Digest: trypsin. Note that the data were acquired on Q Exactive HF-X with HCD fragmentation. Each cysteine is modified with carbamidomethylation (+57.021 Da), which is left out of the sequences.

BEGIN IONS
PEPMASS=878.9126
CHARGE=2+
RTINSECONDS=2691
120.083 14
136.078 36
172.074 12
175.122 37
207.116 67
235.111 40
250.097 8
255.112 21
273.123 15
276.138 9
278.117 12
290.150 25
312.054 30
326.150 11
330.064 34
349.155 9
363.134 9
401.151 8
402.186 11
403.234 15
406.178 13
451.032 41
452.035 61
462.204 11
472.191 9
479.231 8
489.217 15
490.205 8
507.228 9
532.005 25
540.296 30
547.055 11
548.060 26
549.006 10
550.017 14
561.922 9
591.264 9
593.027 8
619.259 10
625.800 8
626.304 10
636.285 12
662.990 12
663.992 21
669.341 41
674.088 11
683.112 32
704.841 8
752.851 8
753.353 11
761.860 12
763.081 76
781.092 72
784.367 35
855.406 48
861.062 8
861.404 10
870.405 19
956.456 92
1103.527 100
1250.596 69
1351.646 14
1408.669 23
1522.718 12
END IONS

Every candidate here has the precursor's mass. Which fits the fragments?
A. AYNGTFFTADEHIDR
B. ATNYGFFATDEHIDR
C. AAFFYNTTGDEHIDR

Choice A, AYNGTFFTADEHIDR. The counts of b and y ions that match are 20 for A, 11 for B and 6 for C.

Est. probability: 0.99
Ion assignments: F immonium 120.083 | Y immonium 136.078 | NG internal 172.074 | y1 175.122 | a2 207.116 | b2 235.111 | y2-17 273.123 | YN internal 278.117 | y2 290.150 | b3 349.155 | y3 403.234 | b4 406.178 | a5 479.231 | b5-18 489.217 | b5-17 490.205 | b5 507.228 | y4 540.296 | y10^2 625.800 | y10^2 isotope 626.304 | b6-18 636.285 | y5 669.341 | y12^2 704.841 | y13-18^2 752.851 | y13-17^2 753.353 | y13^2 761.860 | y6 784.367 | y7 855.406 | precursor-17^2 870.405 | y8 956.456 | y9 1103.527 | y10 1250.596 | y11 1351.646 | y12 1408.669 | y13 1522.718